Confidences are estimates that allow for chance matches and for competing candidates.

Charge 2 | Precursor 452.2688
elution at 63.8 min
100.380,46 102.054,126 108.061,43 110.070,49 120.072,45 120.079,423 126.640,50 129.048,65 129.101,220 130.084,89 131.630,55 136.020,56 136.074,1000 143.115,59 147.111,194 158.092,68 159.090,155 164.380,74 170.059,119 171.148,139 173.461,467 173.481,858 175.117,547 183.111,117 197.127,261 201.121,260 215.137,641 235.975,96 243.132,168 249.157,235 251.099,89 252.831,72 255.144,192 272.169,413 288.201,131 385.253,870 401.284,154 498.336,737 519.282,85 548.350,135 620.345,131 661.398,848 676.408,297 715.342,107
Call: ELYILPR (prob. 50%); else EIYLLPR (prob. 50%)
I/L variants: identical fragment masses.
Precursor neutral mass: 902.523 Da
Assigned peaks, taking the likeliest candidate: 102.05 [a1], 136.07 [Y immonium], 158.09 [y1-NH3], 175.12 [y1], 215.14 [a2], 243.13 [b2], 255.14 [y2-NH3], 272.17 [y2], 385.25 [y3], 498.34 [y4], 519.28 [b4], 661.40 [y5]

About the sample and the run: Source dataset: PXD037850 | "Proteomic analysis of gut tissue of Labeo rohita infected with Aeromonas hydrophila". The sample originates from Labeo rohita. Proteolysis: trypsin. Acquired on Orbitrap Fusion with HCD.